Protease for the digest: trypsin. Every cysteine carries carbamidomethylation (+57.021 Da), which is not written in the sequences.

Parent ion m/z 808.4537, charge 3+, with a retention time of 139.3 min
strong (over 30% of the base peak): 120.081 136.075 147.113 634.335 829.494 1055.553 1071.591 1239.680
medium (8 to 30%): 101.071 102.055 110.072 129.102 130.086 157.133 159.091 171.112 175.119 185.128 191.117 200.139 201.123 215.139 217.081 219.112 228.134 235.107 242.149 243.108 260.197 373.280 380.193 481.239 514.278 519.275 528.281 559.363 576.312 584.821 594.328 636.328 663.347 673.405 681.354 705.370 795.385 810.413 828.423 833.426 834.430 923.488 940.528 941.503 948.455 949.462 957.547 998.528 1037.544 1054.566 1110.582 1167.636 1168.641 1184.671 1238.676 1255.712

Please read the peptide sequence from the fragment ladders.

The precursor's neutral mass is 2422.339 Da, given m/z 808.4537 and charge 3+.

y-ion series, C-terminus onward, starting at 19.018 (water plus a proton):
y1 147.113: +128.095 = K
y2 260.197: +113.084 = L/I
y3 373.280: +113.083 = L/I
y4 559.363: +186.083 = W
y5 673.405: +114.042 = N
y? 829.494: +156.089 = tentatively R, or G + V, order unknown
y? 957.547: +128.053 = Q
y? 1071.591: +114.044 = N
y? 1184.671: +113.080 = L/I
y? 1255.712: +71.041 = A
Subtracting the last y ion from MH+: 1167.63 = a gap that this step does not resolve

b ladder (N-terminus first), start = proton (1.007):
b? 380.193: +379.186 = a gap that this step does not resolve
b? 481.239: +101.046 = T
b? 594.328: +113.089 = L/I
b? 681.354: +87.026 = S
b? 828.423: +147.069 = F
b? 941.503: +113.080 = L/I
b? 998.528: +57.025 = G
b? 1055.553: +57.025 = G
b? 1168.641: +113.088 = L/I
b? 1239.680: +71.039 = A

Partial sequence: [379.186]TLSFLGGLALNQ[156.089]NWLLK. Any L could be I.

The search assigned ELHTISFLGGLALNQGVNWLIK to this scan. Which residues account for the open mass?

Gap 379.186 -> ELH (379.186)
Gap 156.089 -> GV (156.090)
Peptide mass: 2422.337 Da (calculated).

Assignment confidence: 99%
Fragment ions: imm(Q) at 101.071; a1+ at 102.055; imm(H) at 110.072; imm(F) at 120.081; y1-H2O+ at 129.102; y1-NH3+ at 130.086; y1+ at 147.113; internal LA-CO at 157.133; imm(W) at 159.091; internal LG at 171.112; internal LA at 185.128; internal LN-CO at 200.139; internal IS at 201.123; a2+ at 215.139; internal LN at 228.134; internal SF at 235.107; internal GLA at 242.149; internal NQ at 243.108; y2+ at 260.197; y3+ at 373.280; b3+ at 380.193; b4+ at 481.239; b10-H2O++ at 519.275; b10++ at 528.281; y4+ at 559.363; b5-H2O+ at 576.312; b11++ at 584.821; b5+ at 594.328; b6-H2O+ at 663.347; y5+ at 673.405; b6+ at 681.354; b7-H2O+ at 810.413; b7+ at 828.423; y7+ at 829.494; b8-H2O+ at 923.488; y8-NH3+ at 940.528; b8+ at 941.503; y8+ at 957.547; b9+ at 998.528; b10-H2O+ at 1037.544; y9-NH3+ at 1054.566; b10+ at 1055.553; y9+ at 1071.591; y10-NH3+ at 1167.636; b11+ at 1168.641; y10+ at 1184.671; y11-NH3+ at 1238.676; b12+ at 1239.680; y11+ at 1255.712
Another precursor seems to contribute: AFEYNMQIFSELDQAGSMLAR [z=3] - y1+ at 175.119; b2+ at 219.112; y6+ at 634.335; y7+ at 705.370; y8+ at 833.426; y9+ at 948.455